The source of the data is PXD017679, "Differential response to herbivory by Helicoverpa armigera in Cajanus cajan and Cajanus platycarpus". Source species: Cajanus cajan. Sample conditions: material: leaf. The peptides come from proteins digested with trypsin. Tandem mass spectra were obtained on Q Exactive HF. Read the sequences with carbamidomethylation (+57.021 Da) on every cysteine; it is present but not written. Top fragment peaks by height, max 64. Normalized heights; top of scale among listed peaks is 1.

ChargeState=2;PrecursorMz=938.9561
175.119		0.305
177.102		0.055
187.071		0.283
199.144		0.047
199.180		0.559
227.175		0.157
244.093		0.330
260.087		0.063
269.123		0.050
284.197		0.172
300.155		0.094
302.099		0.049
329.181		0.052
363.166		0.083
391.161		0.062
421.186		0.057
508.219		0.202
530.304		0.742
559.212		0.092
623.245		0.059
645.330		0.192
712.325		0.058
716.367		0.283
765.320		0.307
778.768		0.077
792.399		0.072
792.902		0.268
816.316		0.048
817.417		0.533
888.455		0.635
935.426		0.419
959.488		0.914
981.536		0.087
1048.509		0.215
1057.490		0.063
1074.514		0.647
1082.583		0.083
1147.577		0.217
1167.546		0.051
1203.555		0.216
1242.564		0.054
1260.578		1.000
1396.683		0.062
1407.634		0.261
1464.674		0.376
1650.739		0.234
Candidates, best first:
  LIGEGFGEDAATADNQLR - very strong, 99%
Modified residues: none | Molecular formula: C79H125N23O30 | Error: +0.7 ppm | Backbone bonds with an ion: 14 of 17 | Species: Cajanus cajan | Residues the ladder does not order: N15-L17
Fragment ions: y1 at 175.119 | int GE at 187.071 | a2 at 199.180 | b2 at 227.175 | int GEG at 244.093 | b3 at 284.197 | int IGE at 300.155 | int GED at 302.099 | int GEGF at 391.161 | y4 at 530.304 | y5 at 645.330 | y6 at 716.367 | y7 at 817.417 | y8 at 888.455 | y9 at 959.488 | y10-NH3 at 1057.490 | y10 at 1074.514 | y11 at 1203.555 | y12-H2O at 1242.564 | y12 at 1260.578 | y13 at 1407.634 | y14 at 1464.674 | y16 at 1650.739